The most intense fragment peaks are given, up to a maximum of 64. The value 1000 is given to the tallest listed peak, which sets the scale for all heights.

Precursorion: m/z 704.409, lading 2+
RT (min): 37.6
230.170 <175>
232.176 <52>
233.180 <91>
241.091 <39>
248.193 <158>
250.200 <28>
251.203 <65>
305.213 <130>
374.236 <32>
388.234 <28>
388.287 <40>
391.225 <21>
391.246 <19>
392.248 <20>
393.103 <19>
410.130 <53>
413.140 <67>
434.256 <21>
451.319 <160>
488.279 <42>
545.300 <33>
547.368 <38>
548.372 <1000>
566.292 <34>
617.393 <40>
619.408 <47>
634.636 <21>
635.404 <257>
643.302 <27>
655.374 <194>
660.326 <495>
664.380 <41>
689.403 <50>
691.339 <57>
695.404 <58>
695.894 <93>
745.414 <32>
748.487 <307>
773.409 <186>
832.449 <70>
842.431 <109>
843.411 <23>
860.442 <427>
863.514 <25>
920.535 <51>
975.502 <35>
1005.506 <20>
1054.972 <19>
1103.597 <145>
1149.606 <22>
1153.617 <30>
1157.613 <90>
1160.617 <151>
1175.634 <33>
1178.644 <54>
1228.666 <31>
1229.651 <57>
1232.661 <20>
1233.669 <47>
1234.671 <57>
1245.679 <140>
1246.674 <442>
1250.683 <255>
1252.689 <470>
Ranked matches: {"(+304.21)-S(-18.01)NGDLSPK(+304.21)": "80%"}
Observed mass: 1406.803 Da
Ion assignments: tag ion 305.213, b1+ 374.236, y1+ 451.319, b2+ 488.279, b3+ 545.300, y2+ 548.372, y3-H2O+ 617.393, y3+ 635.404, b4-NH3+ 643.302, b4+ 660.326, precursor-H2O++ 695.404, precursor-NH3++ 695.894, a5+ 745.414, y4+ 748.487, b5+ 773.409, a6+ 832.449, b6-H2O+ 842.431, b6-NH3+ 843.411, b6+ 860.442, y5+ 863.514, y6+ 920.535

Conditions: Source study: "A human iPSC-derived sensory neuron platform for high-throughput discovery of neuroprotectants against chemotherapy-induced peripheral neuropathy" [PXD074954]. Source organism: Homo sapiens. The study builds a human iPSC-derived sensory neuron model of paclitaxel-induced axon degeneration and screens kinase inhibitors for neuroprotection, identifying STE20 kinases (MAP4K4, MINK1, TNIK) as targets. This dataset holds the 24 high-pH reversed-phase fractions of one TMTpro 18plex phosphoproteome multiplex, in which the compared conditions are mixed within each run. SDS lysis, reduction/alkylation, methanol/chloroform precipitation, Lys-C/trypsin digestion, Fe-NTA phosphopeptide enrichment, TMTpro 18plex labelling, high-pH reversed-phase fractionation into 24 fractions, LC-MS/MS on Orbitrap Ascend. Experimental condition: run type: fraction series; extract: Fe-NTA phosphopeptide enrichment; fraction: 4. Protein cleavage by trypsin. Instrument: Orbitrap Ascend, HCD.